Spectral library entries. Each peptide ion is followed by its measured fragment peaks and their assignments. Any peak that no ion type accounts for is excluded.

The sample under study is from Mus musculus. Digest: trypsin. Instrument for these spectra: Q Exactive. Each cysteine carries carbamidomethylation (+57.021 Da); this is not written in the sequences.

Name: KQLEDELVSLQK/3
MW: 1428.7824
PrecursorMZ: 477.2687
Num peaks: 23
130.087 6 y1-NH3
147.113 12 y1
173.129 19 SL-CO internal
187.108 6 VS internal
201.124 11 SL internal
239.150 9 b2-H2O
240.135 21 b2-NH3
242.150 21 QL internal
245.077 8 ED internal
257.161 45 b2
258.145 46 y2-NH3
275.172 31 y2
388.255 21 y3
458.259 7 y4-NH3
475.288 100 y4
487.202 11 LEDE internal
499.289 8 b4
574.357 74 y5
614.317 44 b5
687.444 19 y6
725.349 23 b6-H2O
743.359 66 b6
856.442 36 b7
Estimated confidence: 0.99